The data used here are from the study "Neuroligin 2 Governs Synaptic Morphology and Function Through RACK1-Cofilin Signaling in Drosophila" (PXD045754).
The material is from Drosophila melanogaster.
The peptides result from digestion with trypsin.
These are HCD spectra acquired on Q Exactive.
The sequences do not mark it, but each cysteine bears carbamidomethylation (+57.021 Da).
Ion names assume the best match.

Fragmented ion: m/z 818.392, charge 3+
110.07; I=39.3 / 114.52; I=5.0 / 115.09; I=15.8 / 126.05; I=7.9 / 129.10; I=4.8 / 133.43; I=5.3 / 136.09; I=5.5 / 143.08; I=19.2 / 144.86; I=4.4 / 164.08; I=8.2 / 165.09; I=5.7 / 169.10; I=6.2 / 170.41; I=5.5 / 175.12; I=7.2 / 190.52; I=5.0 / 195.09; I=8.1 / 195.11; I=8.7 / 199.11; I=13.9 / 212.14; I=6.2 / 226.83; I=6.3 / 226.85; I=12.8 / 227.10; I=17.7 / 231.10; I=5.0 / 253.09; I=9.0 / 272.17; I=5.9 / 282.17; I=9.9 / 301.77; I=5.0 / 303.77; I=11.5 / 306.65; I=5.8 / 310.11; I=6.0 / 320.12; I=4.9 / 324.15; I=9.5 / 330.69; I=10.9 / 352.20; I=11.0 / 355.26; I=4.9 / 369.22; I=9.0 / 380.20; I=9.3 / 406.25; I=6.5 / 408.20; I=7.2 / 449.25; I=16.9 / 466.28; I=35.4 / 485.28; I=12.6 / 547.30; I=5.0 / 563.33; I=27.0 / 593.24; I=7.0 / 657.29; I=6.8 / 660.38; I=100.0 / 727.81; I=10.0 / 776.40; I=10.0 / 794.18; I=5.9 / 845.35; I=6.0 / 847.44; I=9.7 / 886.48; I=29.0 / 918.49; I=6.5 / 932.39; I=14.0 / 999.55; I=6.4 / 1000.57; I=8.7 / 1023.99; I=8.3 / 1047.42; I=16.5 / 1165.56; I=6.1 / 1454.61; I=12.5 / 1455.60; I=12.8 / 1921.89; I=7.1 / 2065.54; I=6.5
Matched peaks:
- 175.12: y1 +R
- 272.17: y2 +P
- 369.22: y3 +P
- 466.28: y4 +P
- 563.33: y5 +P
- 282.17: y5 2+
- 660.38: y6 +P
- 330.69: y6 2+
- 886.48: y8 +PE
- 999.55: y9 +I
- 143.08: b2 +AA
- 408.20: b5 +AGH
- 1454.61: b14
- 727.81: b14 2+
- 352.20: y3-NH3
- 449.25: y4-NH3
- 115.09: a2
- 380.20: a5
- 195.09: internal GH
- 195.11: internal PP
- 199.11: internal PE-CO
- 227.10: internal PE
- 253.09: internal HD
- 310.11: internal GHD
- 324.15: internal PEP
- 110.07: Imm-H
Sequence: AAAGHDSEITRDDDIPEPPPPPR, 0.90
Modified residues: none
Theoretical neutral mass: 2452.1619 Da
Share of listed intensity explained: 62%
Cleavages seen: 10 of 22
Protein: Neuroligin (Nlg2, Q6NR70)
Precursor neutral mass: 2452.154 Da
Residues whose order the peaks leave open: A3-H5, D6-D14, P16-E17